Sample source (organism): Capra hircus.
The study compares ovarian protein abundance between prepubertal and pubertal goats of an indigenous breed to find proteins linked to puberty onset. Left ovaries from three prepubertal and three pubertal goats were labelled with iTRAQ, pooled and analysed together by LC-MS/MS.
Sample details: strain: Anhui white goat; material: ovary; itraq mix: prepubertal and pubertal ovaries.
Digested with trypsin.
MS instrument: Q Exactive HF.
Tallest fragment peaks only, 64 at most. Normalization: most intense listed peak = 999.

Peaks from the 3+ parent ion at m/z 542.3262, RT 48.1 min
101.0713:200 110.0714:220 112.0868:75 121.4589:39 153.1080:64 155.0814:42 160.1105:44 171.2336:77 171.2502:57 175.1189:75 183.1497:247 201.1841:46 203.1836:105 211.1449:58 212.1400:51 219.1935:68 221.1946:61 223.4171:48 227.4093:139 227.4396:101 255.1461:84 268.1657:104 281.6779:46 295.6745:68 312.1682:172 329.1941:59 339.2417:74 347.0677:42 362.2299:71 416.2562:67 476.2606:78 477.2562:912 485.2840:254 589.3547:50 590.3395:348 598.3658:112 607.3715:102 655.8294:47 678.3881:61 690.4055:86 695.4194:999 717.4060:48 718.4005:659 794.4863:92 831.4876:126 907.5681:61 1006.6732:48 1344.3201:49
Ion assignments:
  175.1189 y1
  329.1941 y3
  485.2840 y5
  598.3658 y6
  695.4194 y7
  794.4863 y8
  907.5681 y9
  362.2299 b1
  477.2562 b2
  590.3395 b3
  718.4005 b4
  831.4876 b5
  255.1461 y2-NH3
  312.1682 y3-NH3
  678.3881 y7-NH3
  690.4055 a4
  155.0814 internal-GP
  183.1497 internal-PI-CO
  211.1449 internal-PI
  268.1657 internal-PIG
  101.0713 imm. Q
  112.0868 imm. R-NH3
Interpretation: (itraq8)-GDIQLVPIGVGPR
Confidence: high, 99%
Mods: an iTRAQ 8-plex tag on the N-terminus
Precursor error: -2.9 ppm
Explained intensity: 73%
Cleavages seen: 10 of 12
Measured neutral mass: 1623.957 Da
Peptide ends: one end was not made by the enzyme
Order not shown by the fragments: G9-V10, G11-P12